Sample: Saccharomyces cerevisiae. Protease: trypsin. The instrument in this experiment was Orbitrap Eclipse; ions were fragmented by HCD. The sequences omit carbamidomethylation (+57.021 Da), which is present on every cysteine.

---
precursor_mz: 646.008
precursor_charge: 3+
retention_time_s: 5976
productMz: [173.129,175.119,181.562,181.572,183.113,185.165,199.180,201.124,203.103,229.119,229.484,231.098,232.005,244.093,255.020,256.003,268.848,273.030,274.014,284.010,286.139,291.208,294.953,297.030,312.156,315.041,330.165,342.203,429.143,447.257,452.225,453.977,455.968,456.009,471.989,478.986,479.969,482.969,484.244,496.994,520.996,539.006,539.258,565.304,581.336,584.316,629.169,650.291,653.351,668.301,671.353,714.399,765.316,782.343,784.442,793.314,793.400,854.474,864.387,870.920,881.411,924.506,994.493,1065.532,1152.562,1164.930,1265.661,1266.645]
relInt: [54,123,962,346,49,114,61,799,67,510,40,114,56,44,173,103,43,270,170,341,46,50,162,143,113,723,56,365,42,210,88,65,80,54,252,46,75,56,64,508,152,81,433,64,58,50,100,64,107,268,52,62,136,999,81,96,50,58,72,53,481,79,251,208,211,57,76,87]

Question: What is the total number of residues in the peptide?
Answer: Peptide length = 17 residues.

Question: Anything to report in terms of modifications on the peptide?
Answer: None.

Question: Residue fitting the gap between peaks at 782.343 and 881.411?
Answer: Measured gap 99.068 versus residue mass 99.068: a match to valine (V).

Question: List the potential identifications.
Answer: DLLVTELSALVNESYNR (confidence 99%)

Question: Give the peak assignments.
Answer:
ion	m/z
y1+	175.119
a2+	201.124
internal TE-CO	203.103
b2+	229.119
internal TE	231.098
internal NE	244.093
internal VTE-H2O	312.156
internal VTE	330.165
b3+	342.203
y3+	452.225
y4+	539.258
y5-H2O+	650.291
b6-H2O+	653.351
y5+	668.301
y6-NH3+	765.316
y6+	782.343
b7+	784.442
y7-NH3+	864.387
y7+	881.411
b9-H2O+	924.506
y8+	994.493
y9+	1065.532
y10+	1152.562